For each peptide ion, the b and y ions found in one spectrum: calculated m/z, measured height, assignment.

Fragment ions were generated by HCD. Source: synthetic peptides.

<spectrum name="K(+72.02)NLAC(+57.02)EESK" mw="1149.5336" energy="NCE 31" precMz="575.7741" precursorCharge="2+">
<MZ>147.113 234.145 315.166 363.187 428.250 492.230 499.287 502.721 652.261 836.382</MZ>
<height>50 51 100 12 55 26 6 9 1 5</height>
<ann>"y1" "y2" "b2" "y3" "b3" "y4" "b4" "b8++" "y5" "y7"</ann>
</spectrum>

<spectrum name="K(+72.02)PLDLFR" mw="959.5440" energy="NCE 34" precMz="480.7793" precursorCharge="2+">
<MZ>175.119 298.176 380.721 435.271 550.298 663.382 760.435</MZ>
<height>46 10 16 30 40 45 100</height>
<ann>"y1" "b2" "y6++" "y3" "y4" "y5" "y6"</ann>
</spectrum>

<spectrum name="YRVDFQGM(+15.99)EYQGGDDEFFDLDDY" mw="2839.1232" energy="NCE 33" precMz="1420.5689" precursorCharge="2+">
<MZ>182.081 297.108 320.172 412.135 534.267 681.336 809.394 866.416 1013.451 1142.494 1305.557 1433.615 1490.637</MZ>
<height>31 26 29 9 100 34 70 21 28 45 30 37 11</height>
<ann>"y1" "y2" "b2" "y3" "b4" "b5" "b6" "b7" "b8" "b9" "b10" "b11" "b12"</ann>
</spectrum>

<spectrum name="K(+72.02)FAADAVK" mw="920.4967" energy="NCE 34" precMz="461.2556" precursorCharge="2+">
<MZ>147.113 246.181 317.218 348.192 419.229 432.245 490.266 503.282 574.320 605.293 676.330 721.388</MZ>
<height>47 24 29 18 25 15 2 24 100 9 4 62</height>
<ann>"y1" "y2" "y3" "b2" "b3" "y4" "b4" "y5" "y6" "b5" "b6" "y7"</ann>
</spectrum>

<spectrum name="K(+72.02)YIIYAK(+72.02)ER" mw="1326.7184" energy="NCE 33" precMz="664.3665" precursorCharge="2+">
<MZ>175.119 304.162 364.187 369.693 477.271 504.278 575.315 590.355 738.378 851.462 964.546 1127.609</MZ>
<height>15 3 46 1 37 6 22 2 68 88 100 27</height>
<ann>"y1" "y2" "b2" "y5++" "b3" "y3" "y4" "b4" "y5" "y6" "y7" "y8"</ann>
</spectrum>